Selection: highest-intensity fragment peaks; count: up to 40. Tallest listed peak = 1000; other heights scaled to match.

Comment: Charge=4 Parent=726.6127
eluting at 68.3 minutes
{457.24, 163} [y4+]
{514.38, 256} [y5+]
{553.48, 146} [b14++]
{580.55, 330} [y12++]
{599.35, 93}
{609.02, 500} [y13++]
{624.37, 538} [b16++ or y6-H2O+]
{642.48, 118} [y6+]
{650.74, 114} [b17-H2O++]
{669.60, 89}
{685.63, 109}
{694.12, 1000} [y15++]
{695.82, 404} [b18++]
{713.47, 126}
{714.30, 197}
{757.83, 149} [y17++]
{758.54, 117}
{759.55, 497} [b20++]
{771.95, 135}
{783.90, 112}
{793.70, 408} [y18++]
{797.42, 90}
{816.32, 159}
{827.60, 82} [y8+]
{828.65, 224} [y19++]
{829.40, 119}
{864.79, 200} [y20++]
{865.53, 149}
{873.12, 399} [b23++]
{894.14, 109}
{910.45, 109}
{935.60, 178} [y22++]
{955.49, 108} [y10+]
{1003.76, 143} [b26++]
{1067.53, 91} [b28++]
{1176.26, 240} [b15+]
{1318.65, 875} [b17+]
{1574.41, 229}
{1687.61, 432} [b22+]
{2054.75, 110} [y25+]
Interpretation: GPGQQGPGGLGGAAAAAAAGGLGGFGAGQQGPGQR [very likely, 90%]
Mods: none
Elemental formula: C121H191N43O41
Backbone bonds with an ion: 17 of 34
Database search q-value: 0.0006
Observed mass: 2902.422 Da

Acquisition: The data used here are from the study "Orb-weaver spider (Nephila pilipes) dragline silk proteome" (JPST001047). Source organism: Nephila pilipes. Dragline silk proteins analysed by LC-MS/MS on an LTQ Orbitrap. Recorded for this sample: material: dragline silk. Peptides were produced with trypsin as the protease. Mass spectrometer: LTQ Orbitrap. Fragments were measured at unit resolution, so match them within 0.5 m/z.